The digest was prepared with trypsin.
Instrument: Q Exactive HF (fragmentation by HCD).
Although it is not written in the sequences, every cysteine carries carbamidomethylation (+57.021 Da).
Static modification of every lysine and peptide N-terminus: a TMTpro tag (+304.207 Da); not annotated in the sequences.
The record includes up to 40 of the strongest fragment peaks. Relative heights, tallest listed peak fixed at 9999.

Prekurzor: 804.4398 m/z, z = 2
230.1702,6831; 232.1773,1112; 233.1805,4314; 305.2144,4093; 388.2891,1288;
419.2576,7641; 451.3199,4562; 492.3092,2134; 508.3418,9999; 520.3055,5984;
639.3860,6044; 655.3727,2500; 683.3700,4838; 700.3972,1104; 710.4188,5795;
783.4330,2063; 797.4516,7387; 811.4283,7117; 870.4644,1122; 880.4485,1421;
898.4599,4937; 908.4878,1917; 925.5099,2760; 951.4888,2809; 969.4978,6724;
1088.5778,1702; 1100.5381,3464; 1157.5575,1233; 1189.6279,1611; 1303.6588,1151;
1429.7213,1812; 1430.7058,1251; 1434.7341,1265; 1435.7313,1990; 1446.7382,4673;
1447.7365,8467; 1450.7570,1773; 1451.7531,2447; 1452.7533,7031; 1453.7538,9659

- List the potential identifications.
  NTYQSAMGK (99%)

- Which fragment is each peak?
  [(305.2144, "cleaved tag"), (419.2576, "b1"), (451.3199, "y1"), (492.3092, "a2"), (508.3418, "y2"), (520.3055, "b2"), (639.3860, "y3"), (655.3727, "a3"), (683.3700, "b3"), (710.4188, "y4"), (783.4330, "a4"), (797.4516, "y5"), (811.4283, "b4"), (870.4644, "a5"), (880.4485, "b5-H2O"), (898.4599, "b5"), (908.4878, "y6-NH3"), (925.5099, "y6"), (951.4888, "b6-H2O"), (969.4978, "b6"), (1088.5778, "y7"), (1100.5381, "b7"), (1157.5575, "b8"), (1189.6279, "y8")]

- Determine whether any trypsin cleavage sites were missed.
  There are none.

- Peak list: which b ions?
  b1, b2, b3, b4, b5, b6, b7 and b8.

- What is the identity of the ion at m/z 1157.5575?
  Peak at m/z 1157.5575, assigned b8: the first 8 residues (NTYQSAMG), charge 1+.

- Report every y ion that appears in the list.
  y1, y2, y3, y4, y5, y6, y7 and y8.